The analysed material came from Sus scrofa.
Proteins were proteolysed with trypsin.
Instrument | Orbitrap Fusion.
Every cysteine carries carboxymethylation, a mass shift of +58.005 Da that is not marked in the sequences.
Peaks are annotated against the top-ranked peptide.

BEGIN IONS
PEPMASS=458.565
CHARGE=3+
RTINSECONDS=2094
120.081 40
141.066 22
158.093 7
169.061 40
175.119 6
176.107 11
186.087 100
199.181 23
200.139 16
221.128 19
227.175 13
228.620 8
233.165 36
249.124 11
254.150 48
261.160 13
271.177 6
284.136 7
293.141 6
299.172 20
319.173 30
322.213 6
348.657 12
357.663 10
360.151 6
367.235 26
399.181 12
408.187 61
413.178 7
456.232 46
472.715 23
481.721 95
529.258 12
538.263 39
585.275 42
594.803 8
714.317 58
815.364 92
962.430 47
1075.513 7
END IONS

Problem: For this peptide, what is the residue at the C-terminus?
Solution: R (arginine).

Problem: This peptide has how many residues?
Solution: 12 residues in total.

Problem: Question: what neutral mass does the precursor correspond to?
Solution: 1372.673 Da, i.e. (m/z − 1.00728) × 3.

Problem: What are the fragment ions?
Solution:
| m/z | ion |
|---|---|
| 175.119 | y1 |
| 319.173 | y3 |
| 456.232 | y4 |
| 228.620 | y4^2+ |
| 585.275 | y5 |
| 293.141 | y5^2+ |
| 714.317 | y6 |
| 357.663 | y6^2+ |
| 815.364 | y7 |
| 408.187 | y7^2+ |
| 962.430 | y8 |
| 481.721 | y8^2+ |
| 1075.513 | y9 |
| 538.263 | y9^2+ |
| 594.803 | y10^2+ |
| 186.087 | b2 |
| 299.172 | b3 |
| 284.136 | y5-H2O^2+ |
| 348.657 | y6-H2O^2+ |
| 399.181 | y7-H2O^2+ |
| 472.715 | y8-H2O^2+ |
| 529.258 | y9-H2O^2+ |
| 169.061 | b2-NH3 |
| 158.093 | a2 |
| 271.177 | a3 |
| 199.181 | IL-CO internal |
| 221.128 | FT-CO internal |
| 227.175 | IL internal |
| 233.165 | LF-CO internal |
| 249.124 | FT internal |
| 261.160 | LF internal |
| 120.081 | immonium F |

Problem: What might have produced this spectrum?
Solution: ANILFTEEHGSR, 99%

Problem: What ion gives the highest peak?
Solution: That peak, m/z 186.087, is b2: the first 2 residues (AN), charge 1+.

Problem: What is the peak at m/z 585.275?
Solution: m/z 585.275 is labelled y5, which refers to the last 5 residues (EHGSR), charge 1+.

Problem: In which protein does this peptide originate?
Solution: Collagen alpha-5(VI) chain (COL6A5, A0A8D1H7U8), residues 893 to 904 (not unique: other genes encoding it, 12).

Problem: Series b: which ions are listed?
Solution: b2 and b3.